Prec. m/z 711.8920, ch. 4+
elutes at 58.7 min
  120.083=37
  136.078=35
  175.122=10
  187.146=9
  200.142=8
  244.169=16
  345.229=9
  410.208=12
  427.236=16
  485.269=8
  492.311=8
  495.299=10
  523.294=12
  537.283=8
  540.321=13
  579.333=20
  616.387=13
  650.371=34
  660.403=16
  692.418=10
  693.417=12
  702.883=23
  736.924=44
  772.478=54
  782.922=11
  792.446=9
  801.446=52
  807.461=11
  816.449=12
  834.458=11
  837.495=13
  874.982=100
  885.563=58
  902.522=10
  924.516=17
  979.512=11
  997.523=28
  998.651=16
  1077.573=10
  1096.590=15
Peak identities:
175.122 → y1 +R
345.229 → y3 +AV
579.333 → y5 +SF
692.418 → y6 +L
736.924 → y13++
801.446 → y14++ +E
874.982 → y15++ +F
924.516 → y16++ +V
537.283 → b6
650.371 → b7 +I
834.458 → b9 +PS
997.523 → b10 +Y
1096.590 → b11 +V
792.446 → y14-H2O++
816.449 → b9-H2O
979.512 → b10-H2O
187.146 → a2
244.169 → a3
120.083 → immonium F
136.078 → immonium Y
Candidate peptides: {"TLGAHGIPSYVFESLRPTPELSFAVR": "fairly confident"}
PTMs: none
Chemical formula: C131H202N34O37
Monoisotopic mass: 2843.4970 Da
Intensity explained: 59%
Bond coverage: 11 of 25
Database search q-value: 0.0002
Protein match: Phosphoglucomutase (RAK27_08770, A0AAW9K4Y3)

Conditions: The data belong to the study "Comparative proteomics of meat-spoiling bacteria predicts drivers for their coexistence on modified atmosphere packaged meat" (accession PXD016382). The sample: material: bacterial cells; medium: meat simulation medium; time: exponential growth phase. The digesting enzyme was trypsin. The measurements used Q Exactive HF-X as the mass spectrometer and HCD for fragmentation.